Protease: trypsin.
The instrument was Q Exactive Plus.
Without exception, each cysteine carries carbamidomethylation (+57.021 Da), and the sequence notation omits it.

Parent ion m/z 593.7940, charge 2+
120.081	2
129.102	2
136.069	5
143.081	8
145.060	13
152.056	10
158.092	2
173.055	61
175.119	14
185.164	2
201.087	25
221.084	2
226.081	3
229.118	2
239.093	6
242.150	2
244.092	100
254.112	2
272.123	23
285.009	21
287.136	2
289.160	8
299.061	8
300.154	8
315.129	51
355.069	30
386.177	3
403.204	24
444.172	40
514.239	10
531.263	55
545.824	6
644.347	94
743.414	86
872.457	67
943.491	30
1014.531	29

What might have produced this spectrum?
[Carbamyl]-EAAEVLQNNR, probability 0.90

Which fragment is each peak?
244.092 is b2; 644.347 is y5; 743.414 is y6; 872.457 is y7; 173.055 is b1; 531.263 is y4; 315.129 is b3; 444.172 is b4; 943.491 is y8; 1014.531 is y9; 201.087 is int(AE); 403.204 is y3; 272.123 is int(AAE); 175.119 is y1; 145.060 is a1; 514.239 is y4-NH3; 143.081 is int(AA); 300.154 is int(AEV); 289.160 is y2; 386.177 is y3-NH3; 226.081 is b2-H2O; 229.118 is int(EV); 158.092 is y1-NH3; 254.112 is int(AAE-H2O); 242.150 is int(LQ); 287.136 is a3

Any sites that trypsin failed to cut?
Zero missed sites.